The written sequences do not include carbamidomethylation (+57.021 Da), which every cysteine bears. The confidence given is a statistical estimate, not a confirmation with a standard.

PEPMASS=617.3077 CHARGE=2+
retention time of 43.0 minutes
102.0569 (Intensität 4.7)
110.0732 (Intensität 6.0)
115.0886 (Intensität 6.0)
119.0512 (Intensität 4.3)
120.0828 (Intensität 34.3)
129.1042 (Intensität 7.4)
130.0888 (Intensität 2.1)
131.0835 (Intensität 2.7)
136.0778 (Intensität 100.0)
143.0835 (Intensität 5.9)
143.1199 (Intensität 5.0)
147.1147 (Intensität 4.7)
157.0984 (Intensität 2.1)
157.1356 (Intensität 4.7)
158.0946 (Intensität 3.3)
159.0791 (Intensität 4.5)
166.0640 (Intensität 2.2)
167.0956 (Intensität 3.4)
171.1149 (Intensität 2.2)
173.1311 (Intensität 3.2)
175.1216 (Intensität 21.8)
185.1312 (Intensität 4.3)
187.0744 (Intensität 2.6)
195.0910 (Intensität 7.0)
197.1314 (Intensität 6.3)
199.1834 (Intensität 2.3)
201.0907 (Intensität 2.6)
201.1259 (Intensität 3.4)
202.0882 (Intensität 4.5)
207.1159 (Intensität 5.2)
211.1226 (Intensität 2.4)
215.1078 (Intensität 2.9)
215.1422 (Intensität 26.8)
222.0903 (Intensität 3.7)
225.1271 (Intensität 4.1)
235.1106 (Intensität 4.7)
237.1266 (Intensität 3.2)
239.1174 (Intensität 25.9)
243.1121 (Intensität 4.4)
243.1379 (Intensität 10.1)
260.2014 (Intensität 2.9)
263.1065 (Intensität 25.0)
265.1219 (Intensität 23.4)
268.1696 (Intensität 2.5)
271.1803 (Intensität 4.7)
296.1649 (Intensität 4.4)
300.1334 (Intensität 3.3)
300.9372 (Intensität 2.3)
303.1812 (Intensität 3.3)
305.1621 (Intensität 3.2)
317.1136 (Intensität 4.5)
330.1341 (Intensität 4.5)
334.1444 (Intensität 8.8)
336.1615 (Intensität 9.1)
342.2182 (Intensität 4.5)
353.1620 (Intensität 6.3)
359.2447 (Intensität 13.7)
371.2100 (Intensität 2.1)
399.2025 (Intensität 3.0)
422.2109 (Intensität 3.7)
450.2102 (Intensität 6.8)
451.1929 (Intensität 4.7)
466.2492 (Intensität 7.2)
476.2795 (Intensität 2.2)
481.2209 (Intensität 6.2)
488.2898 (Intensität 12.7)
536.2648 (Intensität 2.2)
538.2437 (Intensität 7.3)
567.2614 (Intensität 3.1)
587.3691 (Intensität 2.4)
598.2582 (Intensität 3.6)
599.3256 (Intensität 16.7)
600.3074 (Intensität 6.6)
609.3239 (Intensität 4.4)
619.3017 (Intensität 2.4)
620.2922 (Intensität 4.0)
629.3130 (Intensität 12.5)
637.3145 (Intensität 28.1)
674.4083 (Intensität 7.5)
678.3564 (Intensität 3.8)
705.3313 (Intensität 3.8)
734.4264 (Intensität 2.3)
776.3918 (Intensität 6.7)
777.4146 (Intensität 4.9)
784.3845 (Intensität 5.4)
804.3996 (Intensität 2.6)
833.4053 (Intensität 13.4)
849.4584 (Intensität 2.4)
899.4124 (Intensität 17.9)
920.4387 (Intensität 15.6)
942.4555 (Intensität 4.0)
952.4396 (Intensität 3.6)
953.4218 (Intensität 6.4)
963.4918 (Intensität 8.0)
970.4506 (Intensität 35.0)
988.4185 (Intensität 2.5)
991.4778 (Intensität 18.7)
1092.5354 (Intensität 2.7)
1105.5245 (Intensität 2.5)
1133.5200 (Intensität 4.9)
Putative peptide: ELASGFYYQR
Chance of being right: 99%
PTMs: none; Calculated monoisotopic mass: 1232.5826 Da; Intensity explained: 35%; Cleavages seen: 7 of 9; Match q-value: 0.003; Taxon: Brochothrix thermosphacta; Measured neutral mass: 1232.601 Da; Residues whose order the peaks leave open: E1-L2, G5-F6
Assigned peaks: 102.0569 = a1; 120.0828 = imm(F); 136.0778 = imm(Y); 158.0946 = y1-NH3; 175.1216 = y1; 215.1422 = a2; 225.1271 = b2-H2O; 243.1379 = b2; 296.1649 = b3-H2O; 303.1812 = y2; 466.2492 = y3; 629.3130 = y4; 833.4053 = y6; 920.4387 = y7; 991.4778 = y8

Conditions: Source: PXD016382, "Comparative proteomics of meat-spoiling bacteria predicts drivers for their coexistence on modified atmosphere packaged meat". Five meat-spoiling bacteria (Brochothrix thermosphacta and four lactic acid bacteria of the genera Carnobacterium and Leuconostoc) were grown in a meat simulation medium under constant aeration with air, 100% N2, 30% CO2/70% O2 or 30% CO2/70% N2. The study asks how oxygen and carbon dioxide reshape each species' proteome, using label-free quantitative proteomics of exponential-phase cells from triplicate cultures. Digestion of the proteins employed trypsin. The fragmentation method was HCD, and the measurements were made on Q Exactive HF-X.